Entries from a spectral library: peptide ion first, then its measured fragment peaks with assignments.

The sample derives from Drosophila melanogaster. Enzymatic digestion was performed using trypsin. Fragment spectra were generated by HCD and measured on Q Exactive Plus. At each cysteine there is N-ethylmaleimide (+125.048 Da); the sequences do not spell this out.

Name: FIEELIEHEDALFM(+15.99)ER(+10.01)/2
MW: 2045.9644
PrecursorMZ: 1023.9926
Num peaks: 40
173.129 12
175.119 10
185.128 17 y1
201.124 7
233.165 15 a2
243.134 8 int(IE)
259.093 7 int(EE)
261.160 13 b2
372.176 10 int(IEE)
390.203 9 b3
461.206 6 y3
519.246 27 b4
604.334 9 a5
608.275 8 y4
632.330 30 b5
745.414 13 b6
761.369 7
764.871 12 y12^2+
792.395 18 y6
829.394 6 y13^2+
829.895 9 y13^2+ M+1
861.917 9 y14-CH4SO^2+
893.914 17 y14^2+
907.419 11 y7
972.465 9 y8-CH4SO
991.493 7
991.991 100 p-CH4SO^2+
1011.520 12 b8
1014.984 21 p-H2O^2+
1036.463 18 y8
1109.526 16 y9-CH4SO
1140.559 10 b9
1173.523 36 y9
1238.568 16 y10-CH4SO
1255.592 11 b10
1302.571 35 y10
1351.649 8 y11-CH4SO
1352.651 8 y11-CH4SO M+1
1415.649 20 y11
1439.703 7 b12
Match confidence: confident, 99%

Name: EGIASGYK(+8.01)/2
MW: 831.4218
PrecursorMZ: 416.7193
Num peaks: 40
70.066 16
72.082 30
74.061 5
84.045 7 imm. E-H2O
84.082 8
86.097 100 imm. L/I
87.056 5
89.060 6
90.095 11
101.072 6
102.056 11 a1
110.072 8
120.081 5
129.103 10
133.086 6
136.076 11 imm. Y
137.104 6
137.117 14 y1-H2O
141.102 4
143.118 7
147.113 5
155.127 17 y1
159.077 5 a2
169.061 6 b2-H2O
173.129 35
175.119 10
185.128 6 int(IA)
185.165 4
201.124 18
239.149 9
254.150 20
277.119 15
282.145 16 b3-H2O
375.212 11 y3
462.244 27 y4
506.289 18
519.312 4
533.282 30 y5
556.320 5
632.397 11
Match confidence: confident, 99%

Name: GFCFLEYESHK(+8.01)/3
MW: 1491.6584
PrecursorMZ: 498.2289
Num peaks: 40
110.072 7 imm. H
120.081 98 imm. F
130.065 8
136.076 24 imm. Y
137.117 4 y1-H2O
155.127 6 y1
169.134 9
177.102 100 a2
185.128 4
197.129 9
201.069 22
201.123 4
205.097 12 b2
211.181 5
215.139 4 int(LE-CO)
225.098 4 int(SH)
233.165 11 int(FL-CO)
243.134 4 int(LE)
249.123 4
261.160 4 int(FL)
292.186 7 y2
303.178 6
336.166 5 y5^2+
348.138 68 int(FC-CO)
376.133 32 int(FC)
379.218 14 y3
433.154 5 b3
457.229 6 y7^2+
489.216 7 int(CFL)
508.261 10 y4
530.764 9 y8^2+
618.258 4 int(CFLE)
644.792 24 y9^2+
671.324 26 y5
687.338 4
759.401 7
782.357 7 y6-H2O
800.366 25 y6
800.425 8
913.451 29 y7
Match confidence: confident, 99%

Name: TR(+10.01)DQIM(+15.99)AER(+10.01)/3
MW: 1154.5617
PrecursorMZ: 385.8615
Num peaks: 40
84.045 8 imm. E-H2O
84.082 8
86.097 100 imm. L/I
90.095 6
105.070 56
110.072 10
120.081 15
121.065 5
129.103 11
131.118 17
136.076 6
137.117 7
175.119 19
185.128 21 y1
187.108 10
225.043 7
225.124 9
234.626 6
239.095 5
242.132 5
242.150 18
272.172 13
290.160 8
298.674 6
303.178 5
320.680 9
327.718 21
358.854 7
364.529 32 p-CH4SO^3+
383.192 7 b3
402.247 8
468.245 22 y4-CH4SO
504.219 5
511.251 36 b4
527.282 7
530.305 47
532.243 20 y4
624.336 11 b5
641.336 9
658.364 8
Match confidence: fairly confident, 95%

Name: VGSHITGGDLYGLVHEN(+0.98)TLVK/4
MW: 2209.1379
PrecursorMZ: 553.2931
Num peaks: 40
183.149 31
185.128 16
187.144 16
201.124 15
211.144 42
215.139 16
249.124 14
273.135 30
282.120 17 int(GSH)
324.166 13
324.229 11
381.188 13 b4
412.699 16 b9^2+
421.225 25 y7^2+
459.781 26
460.313 19 y4
470.759 14 y8^2+
487.805 23
494.273 13 b5
496.811 100
511.323 22
544.347 18
555.812 60 y10^2+
637.344 64 y11^2+
681.429 46
704.368 31 y20^3+
712.334 12
781.496 23
782.477 73
808.421 12 y15^2+
824.390 69 b9
828.471 24
831.474 30
841.442 35 y7
858.946 19 y16^2+
892.489 17
895.559 48
937.473 23 b10
940.512 14 y8
992.616 11
Match confidence: fairly confident, 95%